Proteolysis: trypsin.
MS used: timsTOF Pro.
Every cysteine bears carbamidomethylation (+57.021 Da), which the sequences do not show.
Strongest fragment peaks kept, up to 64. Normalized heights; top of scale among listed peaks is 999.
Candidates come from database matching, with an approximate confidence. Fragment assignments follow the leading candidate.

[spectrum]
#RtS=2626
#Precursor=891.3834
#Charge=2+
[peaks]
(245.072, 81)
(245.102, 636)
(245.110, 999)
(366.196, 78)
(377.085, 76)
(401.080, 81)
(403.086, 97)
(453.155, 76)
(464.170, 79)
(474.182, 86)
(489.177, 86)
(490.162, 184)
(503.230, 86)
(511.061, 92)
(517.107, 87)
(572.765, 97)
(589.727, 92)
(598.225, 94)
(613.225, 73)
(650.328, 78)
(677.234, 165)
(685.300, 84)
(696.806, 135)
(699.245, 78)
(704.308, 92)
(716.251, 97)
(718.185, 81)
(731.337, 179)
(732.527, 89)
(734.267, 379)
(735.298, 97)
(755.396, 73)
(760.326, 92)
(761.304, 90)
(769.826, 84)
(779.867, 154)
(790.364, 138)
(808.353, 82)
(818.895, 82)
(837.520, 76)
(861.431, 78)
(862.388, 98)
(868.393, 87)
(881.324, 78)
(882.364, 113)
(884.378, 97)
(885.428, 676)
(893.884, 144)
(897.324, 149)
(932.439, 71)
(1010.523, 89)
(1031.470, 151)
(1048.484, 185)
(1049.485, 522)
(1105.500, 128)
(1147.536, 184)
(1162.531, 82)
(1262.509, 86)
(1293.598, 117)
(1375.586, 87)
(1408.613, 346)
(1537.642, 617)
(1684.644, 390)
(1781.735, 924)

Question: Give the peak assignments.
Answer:
m/z 245.110: y2 +PE
m/z 489.177: y4 +DE
m/z 677.234: y6 +GM
m/z 734.267: y7 +G
m/z 897.324: y8 +Y
m/z 885.428: b7
m/z 1048.484: b8 +Y
m/z 1105.500: b9 +G
m/z 1162.531: b10 +G
m/z 1293.598: b11 +M
m/z 1408.613: b12 +D
m/z 1537.642: b13 +E
m/z 716.251: y7-H2O
m/z 503.230: b4-H2O
m/z 868.393: b7-NH3
m/z 1031.470: b8-NH3
m/z 572.765: b10-H2O^2+
m/z 760.326: b13-H2O^2+
m/z 882.364: precursor-H2O^2+
m/z 1781.735: precursor

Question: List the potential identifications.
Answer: EMFLNHLYGGMDEPE
Estimated probability: 99%
Not ruled out: none close

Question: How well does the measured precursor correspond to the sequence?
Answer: m/z calculated: 891.3791. Resulting error: +4.8 ppm.